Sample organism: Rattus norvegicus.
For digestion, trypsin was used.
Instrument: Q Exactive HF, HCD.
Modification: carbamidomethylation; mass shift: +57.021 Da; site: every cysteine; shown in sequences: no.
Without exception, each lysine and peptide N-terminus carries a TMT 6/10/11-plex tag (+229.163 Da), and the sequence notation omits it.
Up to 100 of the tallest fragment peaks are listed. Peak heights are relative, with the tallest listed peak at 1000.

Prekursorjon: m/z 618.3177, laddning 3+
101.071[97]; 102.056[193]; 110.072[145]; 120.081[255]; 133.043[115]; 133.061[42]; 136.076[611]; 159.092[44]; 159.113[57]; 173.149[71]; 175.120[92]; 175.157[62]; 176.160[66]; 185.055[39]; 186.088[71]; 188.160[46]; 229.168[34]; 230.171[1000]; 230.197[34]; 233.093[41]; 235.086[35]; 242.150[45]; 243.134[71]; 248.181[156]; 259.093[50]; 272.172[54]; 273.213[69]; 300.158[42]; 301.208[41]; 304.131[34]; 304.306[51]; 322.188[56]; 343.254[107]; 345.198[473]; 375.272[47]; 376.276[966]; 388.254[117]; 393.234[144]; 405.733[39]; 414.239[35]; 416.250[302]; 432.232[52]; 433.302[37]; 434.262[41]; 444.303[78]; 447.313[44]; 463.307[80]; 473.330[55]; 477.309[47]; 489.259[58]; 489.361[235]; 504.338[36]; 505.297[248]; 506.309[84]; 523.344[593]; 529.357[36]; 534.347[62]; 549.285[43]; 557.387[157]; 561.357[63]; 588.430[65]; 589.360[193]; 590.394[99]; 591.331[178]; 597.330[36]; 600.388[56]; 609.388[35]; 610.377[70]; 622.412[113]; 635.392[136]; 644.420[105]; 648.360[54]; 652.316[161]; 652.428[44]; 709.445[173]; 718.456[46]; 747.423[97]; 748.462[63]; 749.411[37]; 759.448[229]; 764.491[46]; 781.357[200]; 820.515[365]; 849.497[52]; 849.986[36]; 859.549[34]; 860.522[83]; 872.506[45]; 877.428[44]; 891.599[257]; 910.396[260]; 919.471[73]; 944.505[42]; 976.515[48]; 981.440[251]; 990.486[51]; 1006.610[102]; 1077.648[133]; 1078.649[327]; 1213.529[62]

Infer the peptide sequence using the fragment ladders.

Precursor m/z 618.3177, charge 3+, neutral mass 1851.931 Da.

With water plus a proton (19.018) as the starting point, the y ladder from the C-terminus reads:
y1 376.276: +357.258 = K(+229.16)
y2 523.344: +147.068 = F
y3 622.412: +99.068 = V
y4 709.445: +87.033 = S
y5 872.506: +163.061 = Y
Going from the last y ion to the whole peptide (MH+): 980.43 = an unread stretch

Start at 1.007 (a proton) and follow the b series from the N-terminus:
b2 432.232: +431.225 = a gap consistent with A + M, or D + S, after taking off the terminal +229.16
b3 489.259: +57.027 = G
b4 652.316: +163.057 = Y
b5 781.357: +129.041 = E
b6 910.396: +129.039 = E
b7 981.440: +71.044 = A

What the steps support is [431.225 Da]GYEEAYSVFK; they leave the rest open.

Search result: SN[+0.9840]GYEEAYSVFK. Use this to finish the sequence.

Gap 431.225 -> [+229.1629]-SN[+0.9840] (431.222)
The peptide's calculated mass is 1851.930 Da.

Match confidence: 0.95
Ions assigned:
Imm-E	102.056
Imm-F	120.081
Imm-Y	136.076
tag ion	230.171
y1	376.276
b2	432.232
b3	489.259
y2-17	506.309
y2	523.344
y3	622.412
b4	652.316
y4	709.445
b5	781.357
y5	872.506
b6	910.396
b7	981.440
b9-18	1213.529